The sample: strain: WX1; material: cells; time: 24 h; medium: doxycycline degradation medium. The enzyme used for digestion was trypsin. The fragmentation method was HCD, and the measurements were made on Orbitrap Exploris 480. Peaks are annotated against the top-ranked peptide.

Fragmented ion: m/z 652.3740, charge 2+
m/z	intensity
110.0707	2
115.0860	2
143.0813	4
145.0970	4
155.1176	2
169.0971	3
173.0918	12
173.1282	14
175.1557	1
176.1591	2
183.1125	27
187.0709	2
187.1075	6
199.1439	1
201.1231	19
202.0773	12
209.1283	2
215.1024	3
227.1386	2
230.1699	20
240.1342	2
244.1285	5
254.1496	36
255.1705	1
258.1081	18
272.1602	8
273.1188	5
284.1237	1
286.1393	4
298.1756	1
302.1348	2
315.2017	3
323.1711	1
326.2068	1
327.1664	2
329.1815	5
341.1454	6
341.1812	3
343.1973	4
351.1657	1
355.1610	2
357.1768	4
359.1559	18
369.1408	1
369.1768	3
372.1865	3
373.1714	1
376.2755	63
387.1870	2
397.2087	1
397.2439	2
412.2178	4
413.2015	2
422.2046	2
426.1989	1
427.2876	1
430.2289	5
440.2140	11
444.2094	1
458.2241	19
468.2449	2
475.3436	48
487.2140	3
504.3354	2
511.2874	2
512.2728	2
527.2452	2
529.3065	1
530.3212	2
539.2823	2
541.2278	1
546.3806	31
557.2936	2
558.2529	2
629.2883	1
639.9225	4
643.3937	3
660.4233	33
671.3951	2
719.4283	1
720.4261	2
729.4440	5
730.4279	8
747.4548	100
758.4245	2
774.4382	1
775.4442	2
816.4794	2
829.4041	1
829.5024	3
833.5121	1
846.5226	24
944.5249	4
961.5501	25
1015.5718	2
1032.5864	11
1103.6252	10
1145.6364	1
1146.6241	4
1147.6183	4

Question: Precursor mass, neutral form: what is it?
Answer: 1302.733 Da, i.e. (m/z − 1.00728) × 2.

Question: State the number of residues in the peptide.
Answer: Number of residues: 11.

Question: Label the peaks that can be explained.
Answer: 376.2755 [y1 +K[TMT6plex]]; 475.3436 [y2 +V]; 546.3806 [y3 +A]; 660.4233 [y4 +N]; 747.4548 [y5 +S]; 846.5226 [y6 +V]; 961.5501 [y7 +D]; 1032.5864 [y8 +A]; 1103.6252 [y9 +A]; 201.1231 [b2 +VT]; 272.1602 [b3 +A]; 343.1973 [b4 +A]; 458.2241 [b5 +D]; 557.2936 [b6 +V]; 829.4041 [b9 +SNA]; 643.3937 [y4-17]; 729.4440 [y5-18]; 730.4279 [y5-17]; 829.5024 [y6-17]; 944.5249 [y7-17]; 183.1125 [b2-18]; 254.1496 [b3-18]; 440.2140 [b5-18]; 539.2823 [b6-18]; 173.1282 [a2]; 315.2017 [a4]; 430.2289 [a5]; 115.0860 [internal AA-28]; 143.0813 [internal AA]; 145.0970 [internal TA-28]; 169.0971 [internal VS-18]; 173.0918 [internal TA]; 187.0709 [internal AD]; 187.1075 [internal VS]; 215.1024 [internal DV]; 244.1285 [internal TAA]; 258.1081 [internal AAD]; 273.1188 [internal SNA]; 284.1237 [internal DVS-18]; 286.1393 [internal ADV]; 302.1348 [internal DVS]; 357.1768 [internal AADV]; 359.1559 [internal TAAD]; 372.1865 [internal VSNA]; 373.1714 [internal ADVS]; 230.1699 [cleaved tag]

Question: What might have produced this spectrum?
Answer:
  VTAADVSNAVK[TMT6plex]: 99%

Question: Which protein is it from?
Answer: Insulinase family protein (EU348_15440, A0A411DQ42, Chryseobacterium indologenes), residues 417 to 427; it is shared, with other genes numbering 3.

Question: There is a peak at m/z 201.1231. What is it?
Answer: The ion b2 gives the peak at m/z 201.1231; it corresponds to the first 2 residues (VT), charge 1+.